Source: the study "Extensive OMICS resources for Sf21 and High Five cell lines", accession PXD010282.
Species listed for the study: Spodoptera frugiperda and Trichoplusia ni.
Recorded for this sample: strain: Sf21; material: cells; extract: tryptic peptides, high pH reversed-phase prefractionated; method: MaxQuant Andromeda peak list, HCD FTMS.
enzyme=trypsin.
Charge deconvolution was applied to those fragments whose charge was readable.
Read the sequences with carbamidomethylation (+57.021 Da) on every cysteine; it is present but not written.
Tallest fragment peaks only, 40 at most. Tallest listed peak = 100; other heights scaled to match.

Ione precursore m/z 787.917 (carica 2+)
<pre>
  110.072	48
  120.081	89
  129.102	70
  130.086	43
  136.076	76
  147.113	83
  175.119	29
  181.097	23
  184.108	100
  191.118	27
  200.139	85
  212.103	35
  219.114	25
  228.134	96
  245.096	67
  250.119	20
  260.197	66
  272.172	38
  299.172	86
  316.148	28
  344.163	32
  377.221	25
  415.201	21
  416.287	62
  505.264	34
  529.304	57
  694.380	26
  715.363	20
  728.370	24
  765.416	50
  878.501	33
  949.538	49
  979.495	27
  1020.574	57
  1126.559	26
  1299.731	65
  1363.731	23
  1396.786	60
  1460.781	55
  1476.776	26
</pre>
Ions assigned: a2 (184.108) | y1 (147.113) | Imm-Y (136.076) | y1-H2O (129.102) | y2 (260.197) | y13-CH4SO (1299.731) | y4 (416.287) | y14-CH4SO (1396.786) | y10 (1020.574) | y14 (1460.781) | y7 (765.416) | y9 (949.538) | y1-NH3 (130.086) | b2 (212.103) | y8 (878.501) | internal PM(+15.99)V (344.163) | y6 (694.380) | y13 (1363.731) | internal PM(+15.99)VA (415.201)
Match: NPPM(+15.99)VAALAYDGVIK
ID confidence: 99%
Other possibilities: n/a
Calculated mass: 1573.8174 Da; Backbone bonds with an ion: 10 of 14; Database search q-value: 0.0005; Source protein: Apoptotic protease-activating factor 1 (LOC118276327, A0A9R0EDU3); Position in protein: 687-701; Observed mass: 1573.819 Da; Residues the ladder does not order: P3-V5, Y10-D11, G12-V13